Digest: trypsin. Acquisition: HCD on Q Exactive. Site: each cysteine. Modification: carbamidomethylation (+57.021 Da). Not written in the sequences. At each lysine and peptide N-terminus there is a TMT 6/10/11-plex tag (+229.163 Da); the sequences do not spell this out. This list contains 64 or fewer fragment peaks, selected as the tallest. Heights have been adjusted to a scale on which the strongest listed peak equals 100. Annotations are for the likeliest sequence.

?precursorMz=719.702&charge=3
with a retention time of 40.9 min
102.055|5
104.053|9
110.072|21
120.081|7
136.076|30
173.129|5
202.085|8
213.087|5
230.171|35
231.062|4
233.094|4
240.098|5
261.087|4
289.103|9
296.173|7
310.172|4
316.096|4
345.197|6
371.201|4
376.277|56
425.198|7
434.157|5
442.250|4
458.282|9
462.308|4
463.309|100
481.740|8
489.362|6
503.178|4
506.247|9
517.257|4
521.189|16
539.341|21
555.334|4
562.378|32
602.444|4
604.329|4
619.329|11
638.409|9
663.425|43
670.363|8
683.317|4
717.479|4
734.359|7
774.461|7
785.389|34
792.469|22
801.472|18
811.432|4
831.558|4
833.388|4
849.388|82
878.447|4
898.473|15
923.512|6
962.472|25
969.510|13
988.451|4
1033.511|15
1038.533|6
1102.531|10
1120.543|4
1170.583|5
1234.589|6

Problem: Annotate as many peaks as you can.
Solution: {"376.28": "y1 +K", "463.31": "y2 +S", "562.38": "y3 +V", "663.43": "y4 +T", "792.47": "y5 +E", "923.51": "y6 +M", "506.25": "b2 +M(ox)E", "619.33": "b3 +I", "734.36": "b4 +D", "849.39": "b5 +D", "962.47": "b6 +L", "1033.51": "b7 +A", "1120.54": "b8 +S", "1234.59": "b9 +N", "774.46": "y5-H2O", "442.25": "b2-CH4SO", "555.33": "b3-CH4SO", "670.36": "b4-CH4SO", "785.39": "b5-CH4SO", "898.47": "b6-CH4SO", "969.51": "b7-CH4SO", "1102.53": "b8-H2O", "1170.58": "b9-CH4SO", "202.09": "internal SN", "231.06": "internal DD", "102.06": "immonium E", "104.05": "immonium M", "230.17": "tag ion"}

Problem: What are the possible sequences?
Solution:
1) M(ox)EIDDLASNMETVSK | 99%

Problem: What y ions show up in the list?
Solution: y1, y2, y3, y4, y5 and y6.